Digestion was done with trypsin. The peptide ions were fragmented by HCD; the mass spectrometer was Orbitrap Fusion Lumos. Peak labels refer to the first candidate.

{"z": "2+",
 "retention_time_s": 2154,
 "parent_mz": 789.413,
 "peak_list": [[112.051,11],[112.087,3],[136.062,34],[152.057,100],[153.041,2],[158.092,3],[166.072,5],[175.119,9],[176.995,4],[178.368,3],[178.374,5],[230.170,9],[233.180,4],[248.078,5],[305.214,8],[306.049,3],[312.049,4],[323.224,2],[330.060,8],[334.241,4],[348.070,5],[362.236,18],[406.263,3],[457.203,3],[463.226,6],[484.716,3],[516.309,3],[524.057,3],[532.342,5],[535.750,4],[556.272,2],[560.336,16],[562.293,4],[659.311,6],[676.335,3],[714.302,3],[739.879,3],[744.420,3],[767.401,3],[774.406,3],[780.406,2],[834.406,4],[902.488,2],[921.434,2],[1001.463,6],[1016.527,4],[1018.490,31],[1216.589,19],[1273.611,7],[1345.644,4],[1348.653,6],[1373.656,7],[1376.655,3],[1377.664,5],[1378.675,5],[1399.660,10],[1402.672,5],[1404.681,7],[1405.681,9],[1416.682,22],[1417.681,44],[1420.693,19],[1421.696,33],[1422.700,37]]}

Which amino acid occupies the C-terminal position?
That is arginine (R).

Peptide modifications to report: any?
Yes. Mods: a TMTpro tag on the N-terminus.

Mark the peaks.
m/z 175.119: y_1
m/z 463.226: y_5
m/z 562.293: y_6
m/z 676.335: y_7
m/z 834.406: y_9
m/z 921.434: y_10
m/z 1018.490: y_11
m/z 1216.589: y_13
m/z 362.236: b_1
m/z 560.336: b_3
m/z 744.420: b_5
m/z 902.488: b_7
m/z 1016.527: b_8
m/z 158.092: y_1-NH3
m/z 659.311: y_7-NH3
m/z 1001.463: y_11-NH3
m/z 334.241: a_1
m/z 532.342: a_3
m/z 780.406: p-H2O++
m/z 457.203: internal PSGTN
m/z 556.272: internal PSGTNV
m/z 112.087: R-NH3 immonium
m/z 305.214: cleaved tag

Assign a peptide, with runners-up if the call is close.
(tmtpro)-GPTPSGTNVGSSGR, very strong, 99%